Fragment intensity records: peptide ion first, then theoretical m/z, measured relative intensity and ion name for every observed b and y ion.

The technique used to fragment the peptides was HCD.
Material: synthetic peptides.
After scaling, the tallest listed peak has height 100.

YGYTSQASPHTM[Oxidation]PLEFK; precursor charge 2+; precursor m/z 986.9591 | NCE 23
<pre>
294.181; 46 <y2>,
423.224; 18 <y3>,
633.361; 55 <y5>,
700.294; 7 <b6>,
744.861; 28 <y13++>,
771.331; 32 <b7>,
780.396; 9 <y6>,
795.385; 37 <y14++>,
858.363; 30 <b8>,
876.917; 18 <y15++>,
881.444; 11 <y7>,
905.427; 9 <y16++>,
913.906; 30 <b16++>,
1018.503; 7 <y8>,
1092.474; 8 <b10>,
1115.555; 100 <y9>,
1193.522; 10 <b11>,
1202.587; 78 <y10>,
1273.625; 38 <y11>,
1340.558; 39 <b12>,
1401.683; 9 <y12>,
1488.715; 16 <y13>,
1550.694; 8 <b14>,
1679.737; 41 <b15>
</pre>

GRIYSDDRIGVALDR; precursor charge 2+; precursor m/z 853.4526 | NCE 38
<pre>
175.119; 100 <y1>,
214.130; 19 <b2>,
290.146; 4 <y2>,
327.214; 4 <b3>,
403.230; 2 <y3>,
450.275; 8 <y8++>,
474.267; 3 <y4>,
482.236; 3 <b8++>,
490.277; 4 <b4>,
507.788; 6 <y9++>,
577.309; 3 <b5>,
630.357; 8 <y6>,
652.341; 2 <b12++>,
692.336; 42 <b6>,
708.883; 3 <b13++>,
743.441; 11 <y7>,
766.397; 31 <b14++>,
807.363; 28 <b7>,
899.542; 3 <y8>
</pre>

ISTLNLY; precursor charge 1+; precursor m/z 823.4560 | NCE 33
<pre>
182.081; 7 <y1>,
201.123; 21 <b2>,
295.165; 30 <y2>,
302.171; 47 <b3>,
409.208; 12 <y3>,
415.255; 19 <b4>,
529.298; 100 <b5>,
642.382; 42 <b6>
</pre>

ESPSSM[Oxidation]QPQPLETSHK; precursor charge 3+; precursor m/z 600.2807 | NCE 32
<pre>
147.113; 2 <y1>,
217.082; 5 <b2>,
284.172; 5 <y2>,
371.204; 5 <y3>,
406.219; 20 <y7++>,
472.251; 10 <y4>,
518.775; 8 <y9++>,
601.294; 14 <y5>,
635.234; 1 <b6>,
656.322; 2 <y11++>,
699.838; 3 <y12++>,
714.378; 8 <y6>,
743.354; 3 <y13++>,
763.293; 5 <b7>,
791.880; 15 <y14++>,
811.431; 100 <y7>,
1036.542; 23 <y9>
</pre>

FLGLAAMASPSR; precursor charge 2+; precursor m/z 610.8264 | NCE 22
<pre>
175.119; 1 <y1>,
261.160; 44 <b2>,
318.181; 35 <b3>,
359.204; 25 <y3>,
431.265; 29 <b4>,
446.236; 47 <y4>,
452.239; 1 <y9++>,
480.750; 8 <y10++>,
502.302; 31 <b5>,
517.273; 53 <y5>,
537.292; 6 <y11++>,
573.340; 24 <b6>,
648.313; 53 <y6>,
704.380; 19 <b7>,
719.350; 89 <y7>,
775.417; 21 <b8>,
790.388; 100 <y8>,
862.449; 8 <b9>,
903.472; 7 <y9>,
960.493; 80 <y10>,
1073.577; 2 <y11>
</pre>